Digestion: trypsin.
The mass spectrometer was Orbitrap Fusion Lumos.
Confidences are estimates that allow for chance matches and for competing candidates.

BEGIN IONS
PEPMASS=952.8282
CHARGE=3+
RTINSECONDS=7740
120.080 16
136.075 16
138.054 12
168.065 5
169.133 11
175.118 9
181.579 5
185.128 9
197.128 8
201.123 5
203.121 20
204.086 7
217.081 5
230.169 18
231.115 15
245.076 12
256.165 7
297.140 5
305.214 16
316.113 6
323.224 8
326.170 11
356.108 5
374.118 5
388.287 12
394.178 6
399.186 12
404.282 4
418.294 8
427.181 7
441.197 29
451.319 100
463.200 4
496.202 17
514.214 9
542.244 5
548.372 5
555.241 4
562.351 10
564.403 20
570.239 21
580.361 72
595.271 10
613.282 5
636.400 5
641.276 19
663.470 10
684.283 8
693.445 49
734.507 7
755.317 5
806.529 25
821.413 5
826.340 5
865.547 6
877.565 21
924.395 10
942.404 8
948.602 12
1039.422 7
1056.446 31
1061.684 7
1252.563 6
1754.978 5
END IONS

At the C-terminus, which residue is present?
K (lysine).

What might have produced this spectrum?
MVYSTC[Carbamidomethyl]SLNPVEDEAVIAALLEK[TMTpro]
How sure: near certain

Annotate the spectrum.
451.319 is y1; 580.361 is y2; 693.445 is y3; 806.529 is y4; 877.565 is y5; 948.602 is y6; 1061.684 is y7; 231.115 is b2; 394.178 is b3; 942.404 is b8; 1056.446 is b9; 1252.563 is b11; 562.351 is y2-H2O; 463.200 is b4-H2O; 924.395 is b8-H2O; 1039.422 is b9-NH3; 203.121 is a2; 169.133 is int PV-CO; 185.128 is int IA; 197.128 is int PV; 201.123 is int SL; 217.081 is int ED-CO; 245.076 is int ED; 256.165 is int IAA; 316.113 is int DEA; 326.170 is int PVE; 356.108 is int EDE-H2O; 374.118 is int EDE; 441.197 is int PVED; 570.239 is int PVEDE; 641.276 is int PVEDEA; 136.075 is immonium Y; 305.214 is intact tag